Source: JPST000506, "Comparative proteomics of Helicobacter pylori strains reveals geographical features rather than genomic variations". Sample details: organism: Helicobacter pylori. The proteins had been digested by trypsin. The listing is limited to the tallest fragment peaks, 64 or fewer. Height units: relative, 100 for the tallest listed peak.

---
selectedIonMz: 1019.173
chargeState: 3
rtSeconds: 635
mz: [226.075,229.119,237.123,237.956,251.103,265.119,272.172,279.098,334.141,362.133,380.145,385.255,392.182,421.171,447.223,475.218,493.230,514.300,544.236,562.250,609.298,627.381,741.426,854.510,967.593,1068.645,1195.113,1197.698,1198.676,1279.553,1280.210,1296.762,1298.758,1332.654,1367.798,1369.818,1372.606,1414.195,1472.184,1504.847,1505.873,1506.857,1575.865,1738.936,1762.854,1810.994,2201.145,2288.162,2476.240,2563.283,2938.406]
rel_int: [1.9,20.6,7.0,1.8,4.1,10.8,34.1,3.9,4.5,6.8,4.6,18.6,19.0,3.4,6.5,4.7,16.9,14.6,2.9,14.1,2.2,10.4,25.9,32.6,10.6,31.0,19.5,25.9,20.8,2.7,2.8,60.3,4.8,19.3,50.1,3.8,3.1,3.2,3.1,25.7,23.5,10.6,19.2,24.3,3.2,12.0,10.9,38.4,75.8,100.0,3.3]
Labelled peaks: b2 (229.119), internal YT-CO (237.123), internal DY-CO (251.103), internal YT (265.119), y2 (272.172), internal DY (279.098), internal DYT-H2O (362.133), internal DYT (380.145), y3 (385.255), b3 (392.182), b4-H2O (475.218), b4 (493.230), y4 (514.300), b5-H2O (562.250), y5 (627.381), y6 (741.426), y7 (854.510), y8 (967.593), y9 (1068.645), y21 2+ (1195.113), y10 (1197.698), y11 (1296.762), y24 2+ (1332.654), y12 (1367.798), y25 2+ (1414.195), y13 (1504.847), y14 (1575.865), y15 (1738.936), y19 (2201.145), y20 (2288.162), y22 (2476.240), y23 (2563.283)
Likeliest peptide: LDYTSSTSNNYAYAHAVETLLNLEIPR, 0.99
Calculated monoisotopic mass: 3054.4934 Da
Share of listed intensity explained: 87%
Species: Helicobacter pylori
Measured neutral mass: 3054.497 Da
Order taken from the database: L1-D2, N9-A12, P26-R27